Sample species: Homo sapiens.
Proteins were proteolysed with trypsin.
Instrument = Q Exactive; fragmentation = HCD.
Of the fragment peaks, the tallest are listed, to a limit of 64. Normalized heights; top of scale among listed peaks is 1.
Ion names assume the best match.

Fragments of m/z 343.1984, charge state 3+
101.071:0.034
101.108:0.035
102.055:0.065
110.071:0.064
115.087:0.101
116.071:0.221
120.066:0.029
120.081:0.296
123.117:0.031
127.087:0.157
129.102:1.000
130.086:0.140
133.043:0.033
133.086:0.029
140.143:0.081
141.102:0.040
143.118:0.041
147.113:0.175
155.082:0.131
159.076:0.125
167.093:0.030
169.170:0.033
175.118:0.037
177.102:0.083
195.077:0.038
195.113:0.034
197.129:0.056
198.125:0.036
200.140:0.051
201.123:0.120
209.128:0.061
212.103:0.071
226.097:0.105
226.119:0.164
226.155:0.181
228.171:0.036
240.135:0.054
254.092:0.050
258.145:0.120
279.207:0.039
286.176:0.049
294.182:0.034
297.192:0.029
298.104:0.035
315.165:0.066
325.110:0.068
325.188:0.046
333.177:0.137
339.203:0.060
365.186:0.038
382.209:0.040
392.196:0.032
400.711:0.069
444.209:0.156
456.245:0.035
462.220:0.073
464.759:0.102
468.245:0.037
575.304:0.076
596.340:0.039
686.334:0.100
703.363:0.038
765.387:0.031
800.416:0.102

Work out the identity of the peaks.
Imm-Q 101.07
Imm-K 101.11
Imm-E 102.06
y1-H2O 129.10
y1-NH3 130.09
y1 147.11
y2^2+ 167.09
b2 228.17
y2-H2O 315.17
y2 333.18
b6-H2O^2+ 339.20
y6-NH3^2+ 392.20
y6^2+ 400.71
y3-H2O 444.21
y7-NH3^2+ 456.25
y3 462.22
y7^2+ 464.76
int. PQLE 468.25
y4 575.30
y5-NH3 686.33
y5 703.36
y6 800.42

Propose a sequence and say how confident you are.
VKPQLEE(cam)K (confidence 90%)